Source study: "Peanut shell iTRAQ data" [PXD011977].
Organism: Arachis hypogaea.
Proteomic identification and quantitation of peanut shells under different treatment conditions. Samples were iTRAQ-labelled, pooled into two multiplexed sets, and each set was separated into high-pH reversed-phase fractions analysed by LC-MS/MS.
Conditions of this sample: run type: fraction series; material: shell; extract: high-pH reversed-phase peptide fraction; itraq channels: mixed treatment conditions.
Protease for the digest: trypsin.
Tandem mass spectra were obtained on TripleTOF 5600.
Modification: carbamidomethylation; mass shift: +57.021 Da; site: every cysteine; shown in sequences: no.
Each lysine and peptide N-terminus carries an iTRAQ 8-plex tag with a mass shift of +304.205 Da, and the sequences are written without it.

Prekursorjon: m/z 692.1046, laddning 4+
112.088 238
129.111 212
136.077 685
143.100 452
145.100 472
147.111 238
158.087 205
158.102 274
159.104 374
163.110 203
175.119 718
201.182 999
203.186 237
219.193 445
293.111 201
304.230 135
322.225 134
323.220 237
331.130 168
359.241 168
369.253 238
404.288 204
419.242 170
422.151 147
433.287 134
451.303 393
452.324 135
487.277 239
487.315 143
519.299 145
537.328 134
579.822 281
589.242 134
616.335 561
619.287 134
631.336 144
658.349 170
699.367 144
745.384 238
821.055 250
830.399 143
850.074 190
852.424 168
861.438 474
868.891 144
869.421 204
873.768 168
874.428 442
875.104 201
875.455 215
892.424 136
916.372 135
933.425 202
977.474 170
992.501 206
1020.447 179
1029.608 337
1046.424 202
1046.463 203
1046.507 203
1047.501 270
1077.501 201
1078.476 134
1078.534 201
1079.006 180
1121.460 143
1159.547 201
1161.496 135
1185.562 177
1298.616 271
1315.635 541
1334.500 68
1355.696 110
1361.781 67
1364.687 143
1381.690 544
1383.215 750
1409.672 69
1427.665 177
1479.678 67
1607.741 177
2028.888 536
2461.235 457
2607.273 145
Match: KYEEYELRGDEEEQIAR
How sure: 99%
Mods: only the fixed ones | Theoretical neutral mass: 2764.4129 Da | Precursor mass error: -8.5 ppm | Explained intensity: 31% | Stretches of unproven order: Y5-E6, L7-R8, G9-D10, E13-Q14, I15-A16
Peak labels: 129.111: R immonium, 136.077: Y immonium, 175.119: y1, 359.241: y3, 369.253: b1^2, 422.151: internal YEE, 579.822: b4^2, 616.335: y5, 631.336: b10^3, 745.384: y6, 868.891: y14^2, 874.428: y7, 933.425: y15^2, 1029.608: b3, 1046.463: y9, 1185.562: y10-17, 1298.616: y11-17, 1315.635: y11, 1427.665: y12-17, 1607.741: y13, 2028.888: y16